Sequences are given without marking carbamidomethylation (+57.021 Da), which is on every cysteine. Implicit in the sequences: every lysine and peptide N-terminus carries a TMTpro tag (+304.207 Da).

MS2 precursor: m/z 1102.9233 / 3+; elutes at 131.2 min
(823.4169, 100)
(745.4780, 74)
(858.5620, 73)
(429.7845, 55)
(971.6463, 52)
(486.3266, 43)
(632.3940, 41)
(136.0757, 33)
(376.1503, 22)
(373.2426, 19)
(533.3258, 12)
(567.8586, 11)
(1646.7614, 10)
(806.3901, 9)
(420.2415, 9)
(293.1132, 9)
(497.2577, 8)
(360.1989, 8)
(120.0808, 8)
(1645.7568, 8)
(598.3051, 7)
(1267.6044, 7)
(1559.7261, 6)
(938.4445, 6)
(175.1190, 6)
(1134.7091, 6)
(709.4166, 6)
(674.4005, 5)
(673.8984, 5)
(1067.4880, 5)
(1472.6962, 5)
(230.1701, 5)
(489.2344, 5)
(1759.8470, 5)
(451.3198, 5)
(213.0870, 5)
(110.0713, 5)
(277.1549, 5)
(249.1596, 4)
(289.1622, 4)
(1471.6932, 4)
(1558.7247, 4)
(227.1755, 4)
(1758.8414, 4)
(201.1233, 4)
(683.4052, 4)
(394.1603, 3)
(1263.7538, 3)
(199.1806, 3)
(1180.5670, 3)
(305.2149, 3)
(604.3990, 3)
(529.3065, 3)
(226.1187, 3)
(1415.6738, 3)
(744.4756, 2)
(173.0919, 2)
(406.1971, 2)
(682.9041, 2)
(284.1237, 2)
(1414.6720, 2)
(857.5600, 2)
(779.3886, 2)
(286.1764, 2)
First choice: DLVILLYETALLSSGFSLEDPQTHANR
P(correct): 99%
Elemental formula: C142[13C]7H237N35[15N]2O47
Precursor mass error: +0.4 ppm
Bond coverage: 23 of 26
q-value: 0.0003
Taxon: Homo sapiens
Measured neutral mass: 3305.748 Da
Order not fixed by the main ion series: T9-L11, P21-Q22
Marked peaks: [(175.1190, "y1"), (289.1622, "y2"), (360.1989, "y3"), (497.2577, "y4"), (598.3051, "y5"), (823.4169, "y7"), (938.4445, "y8"), (1067.4880, "y9"), (1180.5670, "y10"), (1267.6044, "y11"), (1414.6720, "y12"), (1471.6932, "y13"), (1558.7247, "y14"), (1645.7568, "y15"), (1758.8414, "y16"), (420.2415, "b1"), (533.3258, "b2"), (632.3940, "b3"), (745.4780, "b4"), (858.5620, "b5"), (971.6463, "b6"), (1134.7091, "b7"), (1263.7538, "b8"), (806.3901, "y7-NH3"), (604.3990, "a3"), (173.0919, "int. TA"), (199.1806, "int. IL-CO"), (201.1233, "int. LS"), (213.0870, "int. DP"), (226.1187, "int. PQ"), (227.1755, "int. IL"), (249.1596, "int. LY-CO"), (277.1549, "int. LY"), (286.1764, "int. TAL"), (293.1132, "int. YE"), (376.1503, "int. YET-H2O"), (394.1603, "int. YET"), (406.1971, "int. LYE"), (110.0713, "imm(H)"), (120.0808, "imm(F)"), (136.0757, "imm(Y)"), (305.2149, "tag ion"), (1415.6738, "y12 isotope"), (1472.6962, "y13 isotope"), (1559.7261, "y14 isotope"), (1646.7614, "y15 isotope"), (1759.8470, "y16 isotope")]

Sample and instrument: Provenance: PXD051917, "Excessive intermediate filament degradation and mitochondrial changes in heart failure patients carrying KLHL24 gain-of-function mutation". Material from Homo sapiens was analysed. The peptides result from digestion with trypsin. Acquisition details: instrument Orbitrap Exploris 480, fragmentation HCD.